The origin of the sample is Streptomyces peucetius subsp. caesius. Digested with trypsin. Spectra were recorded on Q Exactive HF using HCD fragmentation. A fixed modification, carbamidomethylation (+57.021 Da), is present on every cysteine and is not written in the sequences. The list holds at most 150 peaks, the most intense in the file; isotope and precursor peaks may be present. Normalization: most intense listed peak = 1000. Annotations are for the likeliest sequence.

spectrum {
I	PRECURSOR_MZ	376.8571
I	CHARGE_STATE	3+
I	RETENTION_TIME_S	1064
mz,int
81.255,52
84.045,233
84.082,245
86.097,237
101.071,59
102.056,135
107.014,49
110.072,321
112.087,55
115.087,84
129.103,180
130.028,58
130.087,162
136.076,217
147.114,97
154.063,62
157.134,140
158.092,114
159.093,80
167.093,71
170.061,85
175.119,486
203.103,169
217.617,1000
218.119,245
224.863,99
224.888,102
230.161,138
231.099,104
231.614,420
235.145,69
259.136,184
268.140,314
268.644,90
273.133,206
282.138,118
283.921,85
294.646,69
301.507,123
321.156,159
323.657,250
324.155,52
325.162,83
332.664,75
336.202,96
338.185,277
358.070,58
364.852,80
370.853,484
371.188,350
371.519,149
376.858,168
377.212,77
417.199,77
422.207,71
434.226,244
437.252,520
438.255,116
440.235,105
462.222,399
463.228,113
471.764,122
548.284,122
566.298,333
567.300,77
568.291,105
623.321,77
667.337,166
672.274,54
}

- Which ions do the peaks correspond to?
  84.045 a1
101.071 immonium Q
102.056 immonium E
110.072 immonium H
112.087 immonium R-NH3
136.076 immonium Y
158.092 y1-NH3
175.119 y1
203.103 int(TE-CO)
231.099 int(TE)
231.614 b4++
268.140 b2
273.133 b5-H2O++
282.138 b5++
321.156 y2-NH3
325.162 b3
338.185 y2
370.853 p-H2O+++
371.188 p-H2O+++ M+1
371.519 p-H2O+++ M+2
376.858 p+++
422.207 y7-H2O++
434.226 a4
437.252 y3
438.255 y3 M+1
462.222 b4
463.228 b4 M+1
548.284 y4-H2O
566.298 y4
567.300 y4 M+1
667.337 y5

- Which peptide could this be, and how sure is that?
  [-17.0265]-QRGHTEVYR (0.99)

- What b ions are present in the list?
  b2, b3, b4 and b5.

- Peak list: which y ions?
  y1, y2, y3, y4 and y5.